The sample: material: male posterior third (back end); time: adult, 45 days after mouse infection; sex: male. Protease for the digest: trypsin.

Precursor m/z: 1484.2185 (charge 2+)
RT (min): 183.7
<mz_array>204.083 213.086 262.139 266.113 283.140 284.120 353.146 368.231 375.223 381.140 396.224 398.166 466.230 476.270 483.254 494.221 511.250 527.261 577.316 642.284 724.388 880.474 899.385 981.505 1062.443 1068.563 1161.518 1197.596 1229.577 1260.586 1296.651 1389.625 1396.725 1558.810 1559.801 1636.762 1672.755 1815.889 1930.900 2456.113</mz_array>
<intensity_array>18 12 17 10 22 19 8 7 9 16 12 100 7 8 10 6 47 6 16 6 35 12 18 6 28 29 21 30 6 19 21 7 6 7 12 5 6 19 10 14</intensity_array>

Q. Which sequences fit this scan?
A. DPANIPWDKDGAEYVVESTGVFTTIDK (0.99)

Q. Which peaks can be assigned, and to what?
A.
213.086 → b2
262.139 → y2
266.113 → b3-H2O
283.140 → internal-PAN
284.120 → b3
375.223 → y3
381.140 → b4-NH3
396.224 → internal-PANI
398.166 → b4
476.270 → y4
483.254 → a5
494.221 → b5-NH3
511.250 → b5
527.261 → internal-PWDK
577.316 → y5
642.284 → internal-PWDKD
724.388 → y6
880.474 → y8
1068.563 → y10
1197.596 → y11
1815.889 → y17